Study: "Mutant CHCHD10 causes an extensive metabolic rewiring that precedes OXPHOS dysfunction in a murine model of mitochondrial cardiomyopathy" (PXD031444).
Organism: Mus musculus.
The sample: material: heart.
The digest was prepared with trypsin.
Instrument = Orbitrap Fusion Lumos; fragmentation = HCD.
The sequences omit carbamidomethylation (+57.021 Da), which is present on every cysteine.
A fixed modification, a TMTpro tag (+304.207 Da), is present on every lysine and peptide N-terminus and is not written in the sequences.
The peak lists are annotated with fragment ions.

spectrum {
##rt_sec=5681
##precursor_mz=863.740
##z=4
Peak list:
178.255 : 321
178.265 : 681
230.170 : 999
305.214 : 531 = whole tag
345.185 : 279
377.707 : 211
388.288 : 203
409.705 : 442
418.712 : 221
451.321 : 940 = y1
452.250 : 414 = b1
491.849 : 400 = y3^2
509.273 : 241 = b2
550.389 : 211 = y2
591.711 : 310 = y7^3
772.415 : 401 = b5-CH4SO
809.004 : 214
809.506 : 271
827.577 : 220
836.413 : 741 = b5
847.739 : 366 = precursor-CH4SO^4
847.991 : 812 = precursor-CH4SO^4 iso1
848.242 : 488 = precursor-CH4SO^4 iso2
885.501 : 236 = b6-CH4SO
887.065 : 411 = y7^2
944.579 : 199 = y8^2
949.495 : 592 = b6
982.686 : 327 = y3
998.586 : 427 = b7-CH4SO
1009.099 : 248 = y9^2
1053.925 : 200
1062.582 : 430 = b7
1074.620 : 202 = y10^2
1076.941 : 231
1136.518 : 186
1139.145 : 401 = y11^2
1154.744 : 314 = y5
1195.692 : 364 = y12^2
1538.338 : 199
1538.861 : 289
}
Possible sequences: {"M[Oxidation]GPTELLIEMEDWKGDKVK": 0.99}
Formula: C130[13C]28H259N27[15N]8O44S2
Theoretical neutral mass: 3450.9249 Da
Backbone bonds with an ion: 14 of 18
From protein: Fibrinogen beta chain (Fgb, Q8K0E8)
Order not fixed by the main ion series: P3-E5, W13-K14, G15-D16